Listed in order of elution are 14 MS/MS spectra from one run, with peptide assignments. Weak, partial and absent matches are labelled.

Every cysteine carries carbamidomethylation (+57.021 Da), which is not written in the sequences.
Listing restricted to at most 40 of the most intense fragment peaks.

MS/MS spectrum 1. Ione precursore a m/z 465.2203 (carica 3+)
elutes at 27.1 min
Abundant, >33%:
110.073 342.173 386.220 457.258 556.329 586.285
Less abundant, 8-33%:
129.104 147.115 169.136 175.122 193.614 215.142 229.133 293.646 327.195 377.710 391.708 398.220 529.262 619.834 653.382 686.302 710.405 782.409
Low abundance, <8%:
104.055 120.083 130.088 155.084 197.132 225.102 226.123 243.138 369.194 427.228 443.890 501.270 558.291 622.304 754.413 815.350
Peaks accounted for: 147.115 -> y1, 225.102 -> b2, 130.088 -> y1-NH3, 104.055 -> imm(M), 110.073 -> imm(H), 120.083 -> imm(F)
Plausible peptides:
1. HSAFTSHM[Oxidation]FANK [0.60]
Precursor neutral mass: 1392.639 Da

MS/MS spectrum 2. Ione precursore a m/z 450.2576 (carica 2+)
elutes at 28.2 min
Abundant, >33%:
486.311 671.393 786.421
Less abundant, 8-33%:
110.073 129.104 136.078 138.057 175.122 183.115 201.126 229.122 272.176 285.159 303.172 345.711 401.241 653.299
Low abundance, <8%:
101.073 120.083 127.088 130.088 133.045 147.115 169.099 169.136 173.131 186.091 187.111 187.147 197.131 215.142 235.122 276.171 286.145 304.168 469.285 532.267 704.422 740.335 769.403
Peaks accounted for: 175.122 -> y1, 276.171 -> y2, 486.311 -> y4, 671.393 -> y6, 786.421 -> y7, 229.122 -> b2, 286.145 -> b3, 469.285 -> y4-NH3, 201.126 -> a2, 186.091 -> int GQ, 187.147 -> int IT-CO, 197.131 -> int IT-H2O, 215.142 -> int IT, 101.073 -> imm(Q)
Plausible peptides:
1. IDGQPITR [0.99]
Formula: C38H66N12O13
Precursor neutral mass: 898.501 Da

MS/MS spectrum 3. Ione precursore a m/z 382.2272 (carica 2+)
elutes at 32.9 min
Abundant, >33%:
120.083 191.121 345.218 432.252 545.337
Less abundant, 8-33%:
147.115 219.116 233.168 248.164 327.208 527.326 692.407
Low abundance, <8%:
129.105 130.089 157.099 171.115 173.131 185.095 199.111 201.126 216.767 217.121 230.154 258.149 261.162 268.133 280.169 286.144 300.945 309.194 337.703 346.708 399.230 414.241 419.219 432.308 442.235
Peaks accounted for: 147.115 -> y1, 248.164 -> y2, 345.218 -> y3, 432.252 -> y4, 545.337 -> y5, 692.407 -> y6, 346.708 -> y6^2, 219.116 -> b2, 129.105 -> y1-H2O, 130.089 -> y1-NH3, 230.154 -> y2-H2O, 327.208 -> y3-H2O, 414.241 -> y4-H2O, 527.326 -> y5-H2O, 337.703 -> y6-H2O^2, 191.121 -> a2, 157.099 -> int SP-CO, 171.115 -> int PT-CO, 173.131 -> int IS-CO, 185.095 -> int SP, 199.111 -> int PT, 201.126 -> int IS, 233.168 -> int FI-CO, 261.162 -> int FI, 268.133 -> int SPT-H2O, 286.144 -> int SPT, 399.230 -> int ISPT, 120.083 -> imm(F)
Plausible peptides:
1. AFISPTK [0.99]
Formula: C36H58N8O10
Precursor neutral mass: 762.440 Da

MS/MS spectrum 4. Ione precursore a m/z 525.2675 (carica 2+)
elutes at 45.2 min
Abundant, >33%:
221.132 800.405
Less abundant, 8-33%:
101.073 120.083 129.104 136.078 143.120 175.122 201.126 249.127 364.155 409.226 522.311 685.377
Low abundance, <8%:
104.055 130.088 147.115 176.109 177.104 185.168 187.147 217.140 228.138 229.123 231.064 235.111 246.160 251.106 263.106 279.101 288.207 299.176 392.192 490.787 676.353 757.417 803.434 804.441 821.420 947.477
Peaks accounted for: 175.122 -> y1, 246.160 -> y2, 409.226 -> y3, 522.311 -> y4, 685.377 -> y5, 800.405 -> y6, 947.477 -> y7, 249.127 -> b2, 364.155 -> b3, 221.132 -> a2, 235.111 -> int YA, 251.106 -> int DY-CO, 263.106 -> int FD, 279.101 -> int DY, 120.083 -> imm(F), 136.078 -> imm(Y)
Plausible peptides:
1. TFDYLYAR via the M+1 peak [0.90]
Formula: C50H69N11O14
Precursor neutral mass: 1048.520 Da (M+1 peak)

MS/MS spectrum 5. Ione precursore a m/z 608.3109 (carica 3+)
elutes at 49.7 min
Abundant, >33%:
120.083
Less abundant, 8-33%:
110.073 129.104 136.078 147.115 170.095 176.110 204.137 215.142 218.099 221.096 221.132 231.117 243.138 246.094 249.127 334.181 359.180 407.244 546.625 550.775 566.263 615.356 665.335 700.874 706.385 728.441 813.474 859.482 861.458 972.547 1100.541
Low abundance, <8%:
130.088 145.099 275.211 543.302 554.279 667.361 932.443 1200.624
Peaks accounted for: 147.115 -> y1, 275.211 -> y2, 932.443 -> y7, 1100.541 -> y9, 550.775 -> y9^2, 243.138 -> b2, 129.104 -> y1-H2O, 130.088 -> y1-NH3, 215.142 -> a2, 334.181 -> int GYL, 120.083 -> imm(F), 136.078 -> imm(Y)
Plausible peptides:
1. LEGYLFPATYDYDKK [0.90]
Formula: C87H123N17O26
Precursor neutral mass: 1821.911 Da

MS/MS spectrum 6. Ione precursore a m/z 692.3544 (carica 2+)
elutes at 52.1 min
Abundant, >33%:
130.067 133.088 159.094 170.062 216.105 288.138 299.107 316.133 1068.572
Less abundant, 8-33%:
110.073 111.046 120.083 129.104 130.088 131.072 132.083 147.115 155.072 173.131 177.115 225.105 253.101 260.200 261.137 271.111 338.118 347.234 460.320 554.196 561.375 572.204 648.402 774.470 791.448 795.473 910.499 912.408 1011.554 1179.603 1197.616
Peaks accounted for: 147.115 -> y1, 260.200 -> y2, 347.234 -> y3, 460.320 -> y4, 648.402 -> y6, 795.473 -> y7, 910.499 -> y8, 1011.554 -> y9, 1068.572 -> y10, 1197.616 -> y11, 316.133 -> b2, 129.104 -> y1-H2O, 130.088 -> y1-NH3, 1179.603 -> y11-H2O, 288.138 -> a2, 120.083 -> imm(F), 159.094 -> imm(W)
Plausible peptides:
1. WEGTDFSTLSIK [0.99]
Formula: C63H94N14O21
Precursor neutral mass: 1382.694 Da

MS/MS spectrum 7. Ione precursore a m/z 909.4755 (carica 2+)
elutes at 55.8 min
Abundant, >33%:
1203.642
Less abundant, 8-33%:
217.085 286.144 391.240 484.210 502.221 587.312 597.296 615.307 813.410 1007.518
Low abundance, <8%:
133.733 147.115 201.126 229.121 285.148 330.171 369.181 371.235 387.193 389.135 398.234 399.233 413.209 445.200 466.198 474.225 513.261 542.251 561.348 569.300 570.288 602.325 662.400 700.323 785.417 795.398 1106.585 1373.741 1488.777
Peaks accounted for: 147.115 -> y1, 391.240 -> y3, 561.348 -> y5, 662.400 -> y6, 1007.518 -> y9, 1106.585 -> y10, 1203.642 -> y11, 602.325 -> y11^2, 1373.741 -> y13, 1488.777 -> y14, 217.085 -> b2, 330.171 -> b3, 445.200 -> b4, 502.221 -> b5, 615.307 -> b6, 484.210 -> b5-H2O, 597.296 -> b6-H2O, 474.225 -> a5, 587.312 -> a6, 201.126 -> int DI-CO, 229.121 -> int DI, 286.144 -> int IDG, 399.233 -> int IDGL, 413.209 -> int PVSE, 542.251 -> int PVSEE
Plausible peptides:
1. TDIDGLPVSEETGLPFK [0.99]
Formula: C81H128N18O29
Precursor neutral mass: 1816.936 Da

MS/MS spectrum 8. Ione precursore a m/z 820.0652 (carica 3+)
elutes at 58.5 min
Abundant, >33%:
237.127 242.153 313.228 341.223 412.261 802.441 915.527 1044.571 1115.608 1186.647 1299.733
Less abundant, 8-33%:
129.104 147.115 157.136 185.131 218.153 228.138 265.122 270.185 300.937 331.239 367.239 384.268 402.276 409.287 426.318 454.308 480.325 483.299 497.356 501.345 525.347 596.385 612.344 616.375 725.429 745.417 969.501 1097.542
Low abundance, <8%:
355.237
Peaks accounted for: 147.115 -> y1, 265.122 -> b2, 237.127 -> a2
Plausible peptides:
1. TYLDDSWALHTDLYQINMMK [0.60]
Precursor neutral mass: 2457.174 Da

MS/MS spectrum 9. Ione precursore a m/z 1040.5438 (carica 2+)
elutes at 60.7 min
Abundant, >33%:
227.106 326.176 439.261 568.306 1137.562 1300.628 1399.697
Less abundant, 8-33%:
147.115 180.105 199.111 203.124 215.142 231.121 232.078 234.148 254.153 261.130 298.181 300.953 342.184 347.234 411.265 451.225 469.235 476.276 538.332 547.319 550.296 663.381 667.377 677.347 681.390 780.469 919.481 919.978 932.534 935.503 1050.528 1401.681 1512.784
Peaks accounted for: 147.115 -> y1, 234.148 -> y2, 347.234 -> y3, 476.276 -> y4, 547.319 -> y5, 935.503 -> y9, 1050.528 -> y10, 1137.562 -> y11, 1300.628 -> y12, 1399.697 -> y13, 1512.784 -> y14, 919.481 -> y17^2, 469.235 -> b4, 568.306 -> b5, 681.390 -> b6, 780.469 -> b7, 451.225 -> b4-H2O, 550.296 -> b5-H2O, 663.381 -> b6-H2O, 215.142 -> a2, 199.111 -> int PE-CO, 227.106 -> int PE, 326.176 -> int PEV, 439.261 -> int LPEV, 538.332 -> int PEVLV, 919.978 -> y17^2 isotope
Plausible peptides:
1. ELPEVLVYSDGMTVAELSK [0.99]
Formula: C92H150N20O32S
Precursor neutral mass: 2079.073 Da

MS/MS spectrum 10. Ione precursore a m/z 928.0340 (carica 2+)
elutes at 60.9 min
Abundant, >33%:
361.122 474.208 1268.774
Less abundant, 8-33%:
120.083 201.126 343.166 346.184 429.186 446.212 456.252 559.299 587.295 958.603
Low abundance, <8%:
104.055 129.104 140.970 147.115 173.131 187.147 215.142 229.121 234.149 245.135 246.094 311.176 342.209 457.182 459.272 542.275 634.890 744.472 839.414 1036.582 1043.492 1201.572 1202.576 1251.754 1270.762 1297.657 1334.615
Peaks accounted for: 147.115 -> y1, 744.472 -> y7, 958.603 -> y9, 1268.774 -> y12, 634.890 -> y12^2, 246.094 -> b2, 361.122 -> b3, 474.208 -> b4, 587.295 -> b5, 129.104 -> y1-H2O, 1251.754 -> y12-NH3, 457.182 -> b4-NH3, 446.212 -> a4, 559.299 -> a5, 173.131 -> int VT-CO, 187.147 -> int TI-CO, 201.126 -> int VT, 215.142 -> int TI, 229.121 -> int DL, 311.176 -> int PNV, 342.209 -> int DLI, 343.166 -> int NDL, 456.252 -> int NDLI, 104.055 -> imm(M)
Plausible peptides:
1. MNDLIPNVTINGTVLLK [0.90]
Formula: C82H143N21O25S
Precursor neutral mass: 1854.053 Da

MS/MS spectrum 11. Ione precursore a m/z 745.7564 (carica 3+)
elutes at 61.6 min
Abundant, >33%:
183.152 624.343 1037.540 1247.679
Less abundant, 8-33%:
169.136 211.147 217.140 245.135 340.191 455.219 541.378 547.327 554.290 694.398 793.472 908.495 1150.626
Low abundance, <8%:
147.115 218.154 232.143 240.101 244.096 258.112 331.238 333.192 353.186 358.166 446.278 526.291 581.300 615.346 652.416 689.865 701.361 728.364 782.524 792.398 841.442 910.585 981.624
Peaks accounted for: 147.115 -> y1, 218.154 -> y2, 331.238 -> y3, 541.378 -> y5, 782.524 -> y7, 910.585 -> y8, 981.624 -> y9, 258.112 -> b2, 841.442 -> b7, 652.416 -> y6-NH3, 240.101 -> b2-H2O, 353.186 -> b3-H2O, 581.300 -> b5-H2O
Plausible peptides:
1. EQIIDEIVADQAQLQPILAK [0.90]
Formula: C99H167N25O33
Precursor neutral mass: 2234.247 Da

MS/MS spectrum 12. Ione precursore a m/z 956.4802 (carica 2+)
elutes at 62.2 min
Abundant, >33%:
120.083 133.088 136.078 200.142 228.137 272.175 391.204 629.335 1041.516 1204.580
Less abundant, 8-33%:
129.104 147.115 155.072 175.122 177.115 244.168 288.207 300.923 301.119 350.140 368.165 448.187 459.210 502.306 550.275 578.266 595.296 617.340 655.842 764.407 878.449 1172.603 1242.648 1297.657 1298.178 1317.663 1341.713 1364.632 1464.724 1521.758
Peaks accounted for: 147.115 -> y1, 502.306 -> y4, 617.340 -> y5, 764.407 -> y6, 878.449 -> y7, 1041.516 -> y8, 1204.580 -> y9, 1317.663 -> y10, 1464.724 -> y11, 1521.758 -> y12, 228.137 -> b2, 391.204 -> b3, 595.296 -> b5, 129.104 -> y1-H2O, 578.266 -> b5-NH3, 200.142 -> a2, 368.165 -> int YGF, 120.083 -> imm(F), 136.078 -> imm(Y)
Plausible peptides:
1. NLYGFLYYNFDNQLK [0.99]
Formula: C92H126N20O25
Precursor neutral mass: 1910.946 Da

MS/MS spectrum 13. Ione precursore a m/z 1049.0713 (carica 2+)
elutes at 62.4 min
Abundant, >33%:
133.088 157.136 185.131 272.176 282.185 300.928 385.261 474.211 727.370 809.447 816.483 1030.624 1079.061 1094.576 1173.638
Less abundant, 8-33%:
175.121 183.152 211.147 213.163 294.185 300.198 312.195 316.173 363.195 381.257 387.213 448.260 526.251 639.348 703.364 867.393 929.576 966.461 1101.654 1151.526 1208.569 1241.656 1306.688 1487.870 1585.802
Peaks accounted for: 363.195 -> y3, 526.251 -> y4, 639.348 -> y5, 809.447 -> y7, 1094.576 -> y10, 1241.656 -> y11, 1585.802 -> y14, 213.163 -> b2, 300.198 -> b3, 282.185 -> b3-H2O, 381.257 -> b4-H2O
Plausible peptides:
1. VLSVLTNEFGEVGILYSEK [0.90]
Formula: C96H153N21O31
Precursor neutral mass: 2096.128 Da

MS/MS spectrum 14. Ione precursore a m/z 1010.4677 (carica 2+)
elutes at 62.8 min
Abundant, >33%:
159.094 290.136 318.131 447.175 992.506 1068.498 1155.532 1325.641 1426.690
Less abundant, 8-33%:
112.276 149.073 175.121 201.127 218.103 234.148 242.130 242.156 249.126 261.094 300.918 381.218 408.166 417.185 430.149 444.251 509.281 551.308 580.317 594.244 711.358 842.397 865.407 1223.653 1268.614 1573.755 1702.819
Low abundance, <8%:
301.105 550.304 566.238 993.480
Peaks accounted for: 234.148 -> y2, 381.218 -> y3, 509.281 -> y4, 580.317 -> y5, 711.358 -> y6, 842.397 -> y7, 1068.498 -> y9, 1155.532 -> y10, 1268.614 -> y11, 1325.641 -> y12, 1426.690 -> y13, 1573.755 -> y14, 1702.819 -> y15, 318.131 -> b2, 447.175 -> b3, 594.244 -> b4, 865.407 -> b7, 290.136 -> a2, 201.127 -> int LS, 249.126 -> int FT, 261.094 -> int ME, 408.166 -> int MEF, 159.094 -> imm(W)
Plausible peptides:
1. WMEFTGLSPEMMAQFSK [0.99]
Formula: C91H134N20O26S3
Precursor neutral mass: 2018.921 Da

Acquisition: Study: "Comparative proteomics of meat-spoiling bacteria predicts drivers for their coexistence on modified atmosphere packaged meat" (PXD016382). Recorded for this sample: material: bacterial cells; medium: meat simulation medium; time: exponential growth phase. Digested with trypsin. Fragmentation was carried out by HCD, with Q Exactive HF-X as the instrument.